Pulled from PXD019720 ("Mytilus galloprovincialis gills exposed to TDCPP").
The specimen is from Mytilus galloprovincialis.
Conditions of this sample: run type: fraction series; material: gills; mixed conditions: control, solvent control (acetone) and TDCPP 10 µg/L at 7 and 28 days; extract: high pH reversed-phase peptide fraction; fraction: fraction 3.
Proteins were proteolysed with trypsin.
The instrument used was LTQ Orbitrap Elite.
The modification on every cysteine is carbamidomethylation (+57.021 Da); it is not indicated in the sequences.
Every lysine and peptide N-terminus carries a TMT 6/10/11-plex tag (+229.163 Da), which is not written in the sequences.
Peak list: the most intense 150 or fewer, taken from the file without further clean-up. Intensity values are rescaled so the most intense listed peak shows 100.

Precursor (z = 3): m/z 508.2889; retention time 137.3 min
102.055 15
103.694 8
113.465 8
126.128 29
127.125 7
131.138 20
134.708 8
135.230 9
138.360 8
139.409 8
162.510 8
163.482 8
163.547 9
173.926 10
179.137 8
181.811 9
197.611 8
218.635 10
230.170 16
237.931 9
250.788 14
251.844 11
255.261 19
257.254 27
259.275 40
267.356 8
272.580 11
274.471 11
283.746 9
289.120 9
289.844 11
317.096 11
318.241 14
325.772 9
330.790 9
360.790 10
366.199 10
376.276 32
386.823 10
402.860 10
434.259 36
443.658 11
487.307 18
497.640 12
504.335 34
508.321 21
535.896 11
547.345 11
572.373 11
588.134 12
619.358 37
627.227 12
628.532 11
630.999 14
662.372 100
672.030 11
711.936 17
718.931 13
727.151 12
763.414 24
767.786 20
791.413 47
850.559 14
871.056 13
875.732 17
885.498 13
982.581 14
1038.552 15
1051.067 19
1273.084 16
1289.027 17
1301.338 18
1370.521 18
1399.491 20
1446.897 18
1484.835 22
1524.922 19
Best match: GFIDEIDQK, probability 0.99
Modified residues: only the fixed ones; Elemental formula: C63[13C]8H113N13[15N]2O21; Calculated mass: 1521.8445 Da; Share of listed intensity explained: 34%; Backbone bonds with an ion: 7 of 8; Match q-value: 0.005; Measured neutral mass: 1521.845 Da
Ion assignments: 102.055: imm. E; 126.128: tag reporter; 127.125: tag reporter; 131.138: tag reporter; 230.170: cleaved tag; 376.276: y1; 434.259: b2; 487.307: y2-NH3; 504.335: y2; 547.345: b3; 619.358: y3; 662.372: b4; 763.414: a5; 791.413: b5